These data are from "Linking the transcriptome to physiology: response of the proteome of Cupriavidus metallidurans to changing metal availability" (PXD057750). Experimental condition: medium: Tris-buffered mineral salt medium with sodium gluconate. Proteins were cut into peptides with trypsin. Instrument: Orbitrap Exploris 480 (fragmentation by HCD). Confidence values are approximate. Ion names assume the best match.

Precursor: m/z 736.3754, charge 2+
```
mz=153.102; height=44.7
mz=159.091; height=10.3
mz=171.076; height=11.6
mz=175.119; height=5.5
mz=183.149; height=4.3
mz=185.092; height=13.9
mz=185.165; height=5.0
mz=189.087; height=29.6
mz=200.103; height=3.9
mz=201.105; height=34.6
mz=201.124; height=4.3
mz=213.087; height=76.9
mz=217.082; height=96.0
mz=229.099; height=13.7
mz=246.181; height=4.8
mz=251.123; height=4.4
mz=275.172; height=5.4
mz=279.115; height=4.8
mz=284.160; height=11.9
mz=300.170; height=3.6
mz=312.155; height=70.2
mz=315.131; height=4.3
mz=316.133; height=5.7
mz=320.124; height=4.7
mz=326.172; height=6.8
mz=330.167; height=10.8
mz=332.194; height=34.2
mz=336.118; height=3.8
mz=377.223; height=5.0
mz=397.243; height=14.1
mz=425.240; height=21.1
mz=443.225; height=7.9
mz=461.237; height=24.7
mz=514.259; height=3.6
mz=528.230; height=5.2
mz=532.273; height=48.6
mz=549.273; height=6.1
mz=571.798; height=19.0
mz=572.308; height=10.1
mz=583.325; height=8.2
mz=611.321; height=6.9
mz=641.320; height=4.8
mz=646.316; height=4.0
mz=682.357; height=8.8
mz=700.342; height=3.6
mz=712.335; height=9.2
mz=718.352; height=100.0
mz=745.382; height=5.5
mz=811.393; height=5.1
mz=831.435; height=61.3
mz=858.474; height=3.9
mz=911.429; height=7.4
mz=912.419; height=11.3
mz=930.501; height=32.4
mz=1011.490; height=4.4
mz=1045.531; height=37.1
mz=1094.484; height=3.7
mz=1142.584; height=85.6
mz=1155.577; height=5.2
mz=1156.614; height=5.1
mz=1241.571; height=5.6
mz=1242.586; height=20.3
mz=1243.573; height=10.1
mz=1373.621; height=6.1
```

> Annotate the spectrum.
275.172 is y3 +GAK | 332.194 is y4 +G | 461.237 is y5 +E | 532.273 is y6 +A | 718.352 is y7 +W | 831.435 is y8 +I | 930.501 is y9 +V | 1045.531 is y10 +D | 1142.584 is y11 +P | 571.798 is y11²⁺ | 217.082 is b2 +TD | 330.167 is b3 +L | 641.320 is b6 +PDV | 201.124 is y2-NH3 | 443.225 is y5-H2O | 514.259 is y6-H2O | 700.342 is y7-H2O | 312.155 is b3-H2O | 189.087 is a2 | 185.092 is int(PD-CO) | 213.087 is int(PD) | 300.170 is int(IW) | 315.131 is int(AEGG) | 326.172 is int(DLP) | 425.240 is int(LPDV) | 611.321 is int(PDVIW) | 682.357 is int(PDVIWA) | 159.091 is immonium W

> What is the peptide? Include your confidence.
TDLPDVIWAEGGAK
Estimated confidence: 99%
Another precursor seems to contribute: DGFMYLVGTPESR [z=2] - 175.119 is y1 | 320.124 is b3 | 646.316 is y6 | 745.382 is y7 | 858.474 is y8